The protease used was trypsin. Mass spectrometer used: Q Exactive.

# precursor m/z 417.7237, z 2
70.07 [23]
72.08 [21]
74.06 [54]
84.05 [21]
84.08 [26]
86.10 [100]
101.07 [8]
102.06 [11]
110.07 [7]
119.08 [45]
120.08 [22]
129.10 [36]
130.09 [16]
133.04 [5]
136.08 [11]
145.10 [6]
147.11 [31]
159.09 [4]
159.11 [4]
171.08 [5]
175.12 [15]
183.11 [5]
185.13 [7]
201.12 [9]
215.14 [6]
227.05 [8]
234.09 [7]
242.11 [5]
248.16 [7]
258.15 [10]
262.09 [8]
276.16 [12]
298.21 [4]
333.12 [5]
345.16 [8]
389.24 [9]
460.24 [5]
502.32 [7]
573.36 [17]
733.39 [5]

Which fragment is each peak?
  147.11 y1 +K
  276.16 y2 +E
  389.24 y3 +L
  502.32 y4 +L
  573.36 y5 +A
  733.39 y6 +C(+57.02)
  262.09 b2 +TC(+57.02)
  333.12 b3 +A
  129.10 y1-H2O
  130.09 y1-NH3
  258.15 y2-H2O
  74.06 a1
  234.09 a2
  185.13 int AL
  298.21 int ALL
  345.16 int C(+57.02)AL
  84.05 Imm-E-H2O
  84.08 Imm-K-NH3
  86.10 Imm-L/I
  102.06 Imm-E
  133.04 Imm-C(cam)

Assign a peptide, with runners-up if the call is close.
TC(+57.02)ALLEK [99%]

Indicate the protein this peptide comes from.
Aspartyl/asparaginyl beta-hydroxylase (Asph, Q8BSY0), residues 630 to 636.

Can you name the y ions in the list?
y1, y2, y3, y4, y5 and y6.

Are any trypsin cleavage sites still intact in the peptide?
Zero.